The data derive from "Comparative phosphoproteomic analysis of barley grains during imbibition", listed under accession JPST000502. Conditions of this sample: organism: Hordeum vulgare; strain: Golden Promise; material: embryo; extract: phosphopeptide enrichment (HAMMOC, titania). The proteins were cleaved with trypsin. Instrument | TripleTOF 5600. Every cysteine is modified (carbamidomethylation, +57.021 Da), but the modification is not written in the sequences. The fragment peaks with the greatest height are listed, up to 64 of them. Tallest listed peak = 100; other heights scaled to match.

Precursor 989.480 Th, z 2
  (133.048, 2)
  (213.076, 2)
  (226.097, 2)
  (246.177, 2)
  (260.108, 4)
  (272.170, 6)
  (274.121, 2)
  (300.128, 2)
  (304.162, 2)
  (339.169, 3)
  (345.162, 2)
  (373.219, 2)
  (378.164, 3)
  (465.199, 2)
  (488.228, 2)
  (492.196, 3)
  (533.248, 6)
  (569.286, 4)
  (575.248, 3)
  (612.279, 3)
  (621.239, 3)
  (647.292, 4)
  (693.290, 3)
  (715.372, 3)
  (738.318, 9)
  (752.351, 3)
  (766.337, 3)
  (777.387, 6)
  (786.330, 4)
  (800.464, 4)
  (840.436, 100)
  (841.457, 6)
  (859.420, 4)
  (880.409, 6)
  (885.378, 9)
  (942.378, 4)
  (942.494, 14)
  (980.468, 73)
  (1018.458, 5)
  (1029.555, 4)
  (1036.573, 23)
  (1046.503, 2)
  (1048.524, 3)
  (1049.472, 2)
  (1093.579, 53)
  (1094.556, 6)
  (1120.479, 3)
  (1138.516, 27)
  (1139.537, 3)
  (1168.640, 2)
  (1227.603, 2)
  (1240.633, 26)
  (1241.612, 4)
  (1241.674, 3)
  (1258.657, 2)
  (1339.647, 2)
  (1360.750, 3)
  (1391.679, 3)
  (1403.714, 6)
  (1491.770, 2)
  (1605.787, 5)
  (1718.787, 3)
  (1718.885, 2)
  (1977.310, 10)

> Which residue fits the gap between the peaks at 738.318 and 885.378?
The two peaks differ by 147.060; this matches phenylalanine (F), residue mass 147.068.

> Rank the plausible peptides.
VCIDSYFGPVPPLCTPR [99%]

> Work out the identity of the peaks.
260.108 (b2), 272.170 (y2), 274.121 (int CI), 373.219 (y3), 533.248 (y4), 575.248 (b5), 738.318 (b6), 840.436 (y7), 885.378 (b7), 980.468 (parent-H2O²⁺), 1036.573 (y9), 1093.579 (y10), 1138.516 (b10), 1240.633 (y11), 1403.714 (y12), 1605.787 (y14), 1718.885 (y15)

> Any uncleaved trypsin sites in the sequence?
None.

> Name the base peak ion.
You are looking at y7 at m/z 840.436, which corresponds to the last 7 residues (PPLCTPR), charge 1+.

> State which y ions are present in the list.
y2, y3, y4, y7, y9, y10, y11, y12, y14 and y15.

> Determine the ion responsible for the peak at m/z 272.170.
The signal at m/z 272.170 corresponds to y2, namely the last 2 residues (PR), charge 1+.